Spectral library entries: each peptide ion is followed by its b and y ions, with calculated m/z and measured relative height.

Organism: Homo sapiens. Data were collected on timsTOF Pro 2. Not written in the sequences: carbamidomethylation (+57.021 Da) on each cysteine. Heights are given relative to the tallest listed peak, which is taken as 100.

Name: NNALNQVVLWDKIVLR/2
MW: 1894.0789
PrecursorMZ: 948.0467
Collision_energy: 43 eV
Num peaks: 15
229.093 72 b2
288.203 19 y2
300.130 81 b3
527.257 62 b5
628.450 92 y5
655.316 72 b6
743.477 91 y6
754.384 21 b7
929.557 57 y7
966.537 83 b9
1042.641 51 y8
1141.709 100 y9
1240.778 96 y10
1482.879 45 y12
1508.822 49 b13

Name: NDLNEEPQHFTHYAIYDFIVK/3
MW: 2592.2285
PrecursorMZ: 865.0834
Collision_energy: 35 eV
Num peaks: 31
343.161 13 b3
359.265 21 y3
457.204 49 b4
506.334 51 y4
586.247 53 b5
621.361 57 y5
634.837 57 y10++
663.292 29 b11++
715.289 77 b6
731.821 26 b12++
784.424 22 y6
812.342 16 b7
827.425 14 y13++
848.871 17 b14++
891.454 35 y14++
897.508 55 y7
939.981 100 y15++
968.545 32 y8
1004.502 17 y16++
1044.458 35 b17++
1069.023 52 y17++
1077.460 49 b9
1117.993 29 b18++
1126.045 48 y18++
1131.609 62 y9
1182.587 51 y19++
1224.069 68 b20++
1240.100 52 y20++
1268.667 13 y10
1325.576 13 b11
1516.783 13 y12

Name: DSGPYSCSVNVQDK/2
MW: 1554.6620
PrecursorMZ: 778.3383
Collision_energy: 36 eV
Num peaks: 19
262.140 64 y2
390.198 69 y3
489.267 40 y4
520.204 70 b5
603.310 82 y5
607.236 64 b6
702.378 27 y6
767.266 58 b7
789.410 54 y7
854.299 32 b8
949.441 70 y8
953.367 59 b9
1036.473 49 y9
1067.410 12 b10
1166.478 100 b11
1199.536 11 y10
1294.537 26 b12
1296.589 29 y11
1353.610 31 y12

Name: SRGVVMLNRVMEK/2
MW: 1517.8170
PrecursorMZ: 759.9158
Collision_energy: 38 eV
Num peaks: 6
276.155 86 y2
630.339 100 b6
662.365 30 y5
743.423 32 b7
776.408 24 y6
889.492 54 y7

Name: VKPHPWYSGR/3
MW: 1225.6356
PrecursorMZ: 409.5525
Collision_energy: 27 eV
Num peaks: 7
319.172 14 y3
325.223 6 b3
383.188 10 y6++
451.717 31 y7++
482.236 100 y4
668.315 31 y5
765.368 63 y6

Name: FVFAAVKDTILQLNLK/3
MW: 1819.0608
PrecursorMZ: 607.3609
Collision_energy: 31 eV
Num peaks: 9
374.240 84 y3
394.213 68 b3
487.324 64 y4
593.364 20 y10++
723.921 68 b13++
728.466 27 y6
787.469 100 y14++
878.477 50 b8
1057.625 39 y9

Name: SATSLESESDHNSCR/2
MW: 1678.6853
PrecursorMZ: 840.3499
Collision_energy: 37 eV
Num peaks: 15
335.150 67 y2
347.156 20 b4
422.182 70 y3
460.240 100 b5
536.225 34 y4
589.283 89 b6
673.283 83 y5
676.315 39 b7
788.310 39 y6
875.342 78 y7
892.389 16 b9
1004.385 36 y8
1091.417 70 y9
1220.460 16 y10
1420.576 17 y12

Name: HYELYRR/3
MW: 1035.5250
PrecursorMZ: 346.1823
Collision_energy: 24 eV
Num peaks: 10
175.119 50 y1
301.130 14 b2
331.220 76 y2
368.709 47 y5++
430.172 30 b3
450.240 16 y6++
494.283 86 y3
543.256 54 b4
607.367 100 y4
736.410 61 y5

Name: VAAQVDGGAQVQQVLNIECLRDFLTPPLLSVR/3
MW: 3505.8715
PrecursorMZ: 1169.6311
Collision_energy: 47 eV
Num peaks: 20
370.208 39 b4
469.277 100 b5
584.304 16 b6
641.325 17 b7
698.347 69 b8
707.414 66 y12++
769.384 22 b9
897.442 33 b10
908.493 32 y15++
995.625 8 y9
996.511 9 b11
1078.598 73 y18++
1192.162 42 y20++
1256.191 19 y21++
1305.725 19 y22++
1369.755 22 y23++
1405.273 8 y24++
1433.784 10 y25++
1462.295 8 y26++
1519.808 20 y27++

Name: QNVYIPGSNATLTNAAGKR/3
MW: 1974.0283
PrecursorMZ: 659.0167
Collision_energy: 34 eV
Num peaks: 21
342.177 38 b3
359.204 72 y7++
360.235 49 y3
431.272 58 y4
501.788 63 y10++
502.310 39 y5
505.241 28 b4
602.326 92 y12++
616.353 25 y6
618.325 21 b5
679.363 100 y14++
715.377 10 b6
717.400 41 y7
735.905 11 y15++
830.484 48 y8
931.532 10 y9
1002.569 38 y10
1145.559 11 b11
1203.644 11 y12
1260.666 18 y13
1357.718 11 y14

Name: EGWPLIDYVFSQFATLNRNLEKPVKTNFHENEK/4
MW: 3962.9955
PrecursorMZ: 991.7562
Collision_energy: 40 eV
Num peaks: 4
623.315 40 y10++
974.462 100 b8
1018.459 45 y8
1146.554 39 y9

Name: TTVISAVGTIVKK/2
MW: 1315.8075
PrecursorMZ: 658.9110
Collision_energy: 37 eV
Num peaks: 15
203.103 74 b2
275.208 40 y2
302.171 35 b3
374.276 80 y3
415.255 56 b4
487.360 50 y4
573.324 70 b6
588.408 60 y5
645.429 90 y6
672.393 39 b7
744.498 45 y7
815.535 89 y8
902.567 81 y9
1015.651 100 y10
1114.719 49 y11

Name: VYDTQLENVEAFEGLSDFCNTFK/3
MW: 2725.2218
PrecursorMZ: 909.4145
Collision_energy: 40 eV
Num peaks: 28
263.139 24 b2
378.166 35 b3
395.229 26 y3
408.689 47 y6++
479.214 50 b4
509.272 76 y4
509.719 10 y8++
566.261 80 y9++
594.771 63 y10++
607.272 71 b5
659.293 46 y11++
669.302 55 y5
720.356 57 b6
732.827 51 y12++
816.371 100 y6
849.399 12 b7
931.398 13 y7
963.442 42 b8
1018.430 38 y8
1062.510 44 b9
1131.514 44 y9
1188.535 59 y10
1191.553 13 b10
1262.590 65 b11
1317.578 31 y11
1464.646 12 y12
1535.683 38 y13
1538.701 12 b13

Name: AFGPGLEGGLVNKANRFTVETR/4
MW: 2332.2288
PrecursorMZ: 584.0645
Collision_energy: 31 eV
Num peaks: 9
511.773 23 y8++
611.339 35 y10++
668.360 64 y11++
717.894 100 y12++
752.394 32 y6
802.947 28 y14++
831.458 87 y15++
895.979 42 y16++
952.521 53 y17++